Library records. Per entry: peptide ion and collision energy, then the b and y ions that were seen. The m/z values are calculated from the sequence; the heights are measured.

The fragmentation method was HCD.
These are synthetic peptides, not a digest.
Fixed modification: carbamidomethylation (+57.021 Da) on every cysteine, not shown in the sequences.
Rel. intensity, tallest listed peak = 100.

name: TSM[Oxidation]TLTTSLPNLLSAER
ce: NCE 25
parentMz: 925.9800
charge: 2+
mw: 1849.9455
mz: [899.495, 1301.706, 1099.611, 1200.658, 1012.579, 550.254, 462.231, 1414.790, 839.382, 175.119, 575.315, 437.170]
height: [100, 70, 36, 29, 20, 13, 12, 11, 9, 7, 7, 7]
annotation: ["y8", "y12", "y10", "y11", "y9", "b5", "y4", "y13", "b8", "y1", "y5", "b4"]

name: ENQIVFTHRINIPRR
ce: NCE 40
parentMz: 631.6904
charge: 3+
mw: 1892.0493
mz: [175.119, 704.918, 655.384, 372.151, 244.093, 581.849, 761.460, 428.273, 531.326, 768.484, 485.235, 485.243, 825.489, 384.746, 882.511, 462.796, 271.182, 541.357, 214.640, 328.204, 331.220]
height: [100, 20, 19, 18, 16, 8, 8, 7, 4, 4, 3, 3, 2, 2, 2, 2, 2, 1, 1, 1, 1]
annotation: ["y1", "y11++", "y10++", "b3", "b2", "y9++", "y12++", "y3", "y8++", "y6", "b4", "b8++", "y13++", "y6++", "y14++", "y7++", "y4++", "y4", "y3++", "y5++", "y2"]

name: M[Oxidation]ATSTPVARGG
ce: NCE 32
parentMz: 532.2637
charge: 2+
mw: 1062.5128
mz: [556.320, 219.080, 845.448, 744.400, 657.368, 320.127, 916.485, 278.664, 360.199, 459.267, 289.162, 407.159, 329.188, 508.207, 133.061]
height: [100, 66, 65, 64, 25, 16, 13, 9, 8, 5, 4, 2, 2, 1, 1]
annotation: ["y6", "b2", "y9", "y8", "y7", "b3", "y10", "y6++", "y4", "y5", "y3", "b4", "y7++", "b5", "y2"]

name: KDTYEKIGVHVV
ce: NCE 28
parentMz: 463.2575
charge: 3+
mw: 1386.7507
mz: [586.309, 510.303, 630.335, 217.155, 623.388, 572.822, 637.283, 765.378, 312.197, 635.843, 354.214, 517.779, 439.735, 118.086, 508.240, 244.129, 376.245, 751.482, 345.177, 453.282, 880.525, 468.245, 383.193, 440.766, 1034.552, 878.462]
height: [100, 34, 25, 20, 18, 16, 13, 12, 11, 10, 10, 8, 8, 8, 6, 6, 6, 3, 2, 2, 1, 1, 1, 1, 1, 1]
annotation: ["b10++", "y5", "y11++", "y2", "y6", "y10++", "b5", "b6", "y6++", "b11++", "y3", "b9++", "b7++", "y1", "b4", "b2", "y7++", "y7", "b3", "y4", "y8", "b8++", "b6++", "y8++", "b9", "b7"]

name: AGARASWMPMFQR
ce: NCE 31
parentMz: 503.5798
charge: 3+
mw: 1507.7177
mz: [678.339, 700.353, 339.673, 831.393, 581.286, 450.246, 175.119, 514.273, 427.241, 809.380, 350.680, 303.178, 356.204, 416.200, 719.348, 129.066]
height: [100, 44, 36, 24, 23, 21, 8, 7, 3, 3, 2, 2, 2, 1, 1, 1]
annotation: ["y5", "b7", "y5++", "b8", "y4", "y3", "y1", "b6", "b5", "y6", "b7++", "y2", "b4", "b8++", "y12++", "b2"]

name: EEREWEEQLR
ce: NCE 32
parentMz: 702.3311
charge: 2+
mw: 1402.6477
mz: [637.810, 175.119, 573.289, 860.426, 989.469, 545.304, 674.347, 859.358, 416.262, 988.401, 1116.459, 415.194, 1229.543, 730.315, 288.203, 544.236, 259.092]
height: [100, 54, 41, 33, 32, 31, 28, 27, 27, 25, 17, 14, 12, 9, 9, 8, 4]
annotation: ["y9++", "y1", "y8++", "y6", "y7", "y4", "y5", "b6", "y3", "b7", "b8", "b3", "b9", "b5", "y2", "b4", "b2"]

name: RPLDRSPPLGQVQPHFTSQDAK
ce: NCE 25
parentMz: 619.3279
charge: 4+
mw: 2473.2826
mz: [753.054, 218.150, 722.905, 609.332, 609.341, 658.875, 776.733, 515.751, 1030.495, 560.309, 796.384, 649.315, 363.206, 147.113, 773.401, 612.979, 875.450, 643.015, 714.712, 319.690, 839.960, 482.272, 516.801, 665.013, 545.312, 933.442, 548.267, 826.923]
height: [100, 43, 29, 23, 23, 19, 17, 14, 14, 14, 13, 8, 8, 7, 7, 6, 6, 5, 5, 4, 4, 3, 3, 3, 2, 2, 2, 2]
annotation: ["b20+++", "y2", "b13++", "b16+++", "b11++", "b12++", "b21+++", "y9++", "y9", "b15+++", "y7", "y6", "b6++", "y1", "y21+++", "y17+++", "y16++", "b17+++", "b19+++", "b5++", "b15++", "b4", "b9++", "y18+++", "b10++", "y8", "y5", "y15++"]

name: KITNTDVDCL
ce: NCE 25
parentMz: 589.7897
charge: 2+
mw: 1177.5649
mz: [887.447, 292.133, 772.420, 1047.478, 673.352, 407.159, 132.102, 444.227, 524.242, 343.234, 242.186, 558.325, 457.277, 386.714, 937.393, 722.303, 836.345, 621.255, 506.228, 337.179]
height: [100, 62, 49, 39, 27, 26, 26, 23, 14, 11, 9, 8, 6, 5, 5, 5, 3, 3, 3, 3]
annotation: ["b8", "y2", "b7", "b9", "b6", "y3", "y1", "b8++", "b9++", "b3", "b2", "b5", "b4", "b7++", "y8", "y6", "y7", "y5", "y4", "b6++"]

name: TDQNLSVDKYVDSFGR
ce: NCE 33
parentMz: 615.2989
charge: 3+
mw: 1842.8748
mz: [581.268, 636.815, 466.241, 750.378, 680.336, 693.357, 843.400, 217.082, 814.407, 175.119, 871.921, 593.299, 1086.521, 543.764, 971.495, 572.267, 345.140, 459.183, 486.251, 379.209, 1272.622, 232.140]
height: [100, 81, 66, 65, 59, 51, 49, 37, 36, 29, 25, 25, 23, 17, 16, 15, 15, 14, 14, 13, 12, 9]
annotation: ["y5", "y11++", "y4", "y13++", "y6", "y12++", "y7", "b2", "y14++", "y1", "y15++", "y10++", "y9", "y9++", "y8", "b5", "b3", "b4", "y8++", "y3", "y11", "y2"]

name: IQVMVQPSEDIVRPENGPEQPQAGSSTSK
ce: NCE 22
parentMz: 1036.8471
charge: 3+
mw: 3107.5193
mz: [1205.578, 242.150, 341.218, 699.386, 1269.607, 571.327, 1319.141, 472.259, 1434.196, 1384.661, 862.427, 885.424, 1124.057, 566.278, 807.374, 1049.014, 991.500, 934.958]
height: [100, 68, 51, 44, 38, 37, 26, 24, 24, 20, 9, 7, 5, 5, 5, 4, 4, 3]
annotation: ["y23++", "b2", "b3", "b6", "y24++", "b5", "y25++", "b4", "y27++", "y26++", "y9", "y17++", "b20++", "y6", "y16++", "y20++", "y19++", "y18++"]

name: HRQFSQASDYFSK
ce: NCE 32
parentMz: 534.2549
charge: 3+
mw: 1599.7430
mz: [529.244, 147.113, 392.696, 234.145, 746.336, 610.776, 656.326, 544.277, 817.373, 428.215, 328.667, 569.294, 381.213, 285.151, 422.226]
height: [100, 82, 56, 49, 35, 32, 28, 28, 26, 24, 22, 17, 10, 9, 9]
annotation: ["b9++", "y1", "b6++", "y2", "y6", "b10++", "b5", "y4", "y7", "b7++", "b5++", "b4", "y3", "b4++", "b3"]

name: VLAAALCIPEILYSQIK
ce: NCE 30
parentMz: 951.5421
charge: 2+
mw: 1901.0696
mz: [1090.614, 1363.729, 213.160, 426.271, 284.197, 355.234, 1476.813, 1203.698, 699.386, 539.355, 475.287, 751.435, 638.351, 147.113, 812.470, 388.255, 260.197]
height: [100, 37, 34, 34, 30, 23, 20, 18, 15, 14, 13, 12, 10, 10, 8, 4, 4]
annotation: ["y9", "y11", "b2", "b5", "b3", "b4", "y12", "y10", "b7", "b6", "y4", "y6", "y5", "y1", "b8", "y3", "y2"]